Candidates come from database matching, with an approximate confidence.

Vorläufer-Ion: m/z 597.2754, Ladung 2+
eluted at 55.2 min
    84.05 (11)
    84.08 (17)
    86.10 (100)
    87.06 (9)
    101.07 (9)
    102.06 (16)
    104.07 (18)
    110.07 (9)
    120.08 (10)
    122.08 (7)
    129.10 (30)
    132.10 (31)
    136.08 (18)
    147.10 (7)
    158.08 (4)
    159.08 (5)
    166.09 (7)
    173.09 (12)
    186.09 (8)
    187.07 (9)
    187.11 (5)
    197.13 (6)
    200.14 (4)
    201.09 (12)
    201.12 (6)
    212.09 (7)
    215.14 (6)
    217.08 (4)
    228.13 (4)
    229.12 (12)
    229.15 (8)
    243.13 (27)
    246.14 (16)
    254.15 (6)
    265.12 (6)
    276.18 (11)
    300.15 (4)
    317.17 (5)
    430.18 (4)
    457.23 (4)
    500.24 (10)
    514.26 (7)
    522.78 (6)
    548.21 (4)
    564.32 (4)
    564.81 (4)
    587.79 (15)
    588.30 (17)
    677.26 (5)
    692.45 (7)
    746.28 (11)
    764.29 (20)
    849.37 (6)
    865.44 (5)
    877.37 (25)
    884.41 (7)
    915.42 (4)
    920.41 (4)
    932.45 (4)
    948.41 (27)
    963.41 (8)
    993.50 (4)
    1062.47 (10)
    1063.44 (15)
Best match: REM[+15.9949]DESLANL
Conf.: 99%
Modified residues: oxidation on M3 | Chemical formula: C47H80N14O20S | Error: -2.6 ppm | Intensity explained: 44% | Bonds covered: 6 of 9 | Protein match: Lysine-specific histone demethylase 1A (KDM1A, O60341) | Residues: 121-130 | Species: Homo sapiens | Measured neutral mass: 1192.536 Da | Residues whose order the peaks leave open: R1-D4
Peak assignments:
132.10 → y1
246.14 → y2
548.21 → b4
677.26 → b5
764.29 → b6
877.37 → b7
948.41 → b8
228.13 → y2-H2O
229.12 → y2-NH3
300.15 → y3-NH3
746.28 → b6-H2O
430.18 → b7-H2O^2
884.41 → b8-CH4SO
849.37 → a7
920.41 → a8
84.05 → E-H2O immonium
86.10 → L/I immonium
87.06 → N immonium
102.06 → E immonium

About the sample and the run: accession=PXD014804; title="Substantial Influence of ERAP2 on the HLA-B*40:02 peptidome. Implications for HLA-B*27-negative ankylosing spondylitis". The sample was prepared from Homo sapiens. The peptides were not produced by a protease digestion step. Acquisition details: instrument Q Exactive, fragmentation HCD.